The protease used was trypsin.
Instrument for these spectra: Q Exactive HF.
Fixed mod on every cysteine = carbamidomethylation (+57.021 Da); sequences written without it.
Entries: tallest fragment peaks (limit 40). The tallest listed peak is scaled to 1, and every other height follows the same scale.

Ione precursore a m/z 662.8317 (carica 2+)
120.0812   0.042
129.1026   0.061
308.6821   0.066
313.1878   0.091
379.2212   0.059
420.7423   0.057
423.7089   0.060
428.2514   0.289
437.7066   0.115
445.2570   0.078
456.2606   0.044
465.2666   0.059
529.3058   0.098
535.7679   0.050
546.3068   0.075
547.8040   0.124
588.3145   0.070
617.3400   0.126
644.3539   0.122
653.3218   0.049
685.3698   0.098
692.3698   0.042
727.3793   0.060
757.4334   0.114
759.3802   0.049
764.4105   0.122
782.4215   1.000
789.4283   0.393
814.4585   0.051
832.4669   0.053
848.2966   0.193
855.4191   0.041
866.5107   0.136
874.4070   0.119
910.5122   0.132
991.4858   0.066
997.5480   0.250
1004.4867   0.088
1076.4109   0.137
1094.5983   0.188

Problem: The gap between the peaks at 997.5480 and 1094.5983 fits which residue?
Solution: The gap amounts to 97.0503; the matching residue is proline (P) at residue mass 97.0528.

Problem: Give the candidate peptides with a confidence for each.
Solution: DDPSKPPHLTAF
Confidence in the match: 0.99

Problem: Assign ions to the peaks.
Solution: y5 588.31, y6 685.37, y7 782.42, y8 910.51, y9 997.55, y10 1094.60, y10(2+) 547.80, b8 874.41, b8(2+) 437.71, y7-H2O 764.41, b10-H2O(2+) 535.77, int. PSK 313.19, int. PPHL 445.26, int. PPHLT 546.31, int. PPHLTA 617.34, int. PSKPPH 644.35, Imm-F 120.08

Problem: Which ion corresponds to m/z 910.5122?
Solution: What appears at m/z 910.5122 is y8, namely the last 8 residues (KPPHLTAF), charge 1+.

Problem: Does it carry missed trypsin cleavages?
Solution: Zero.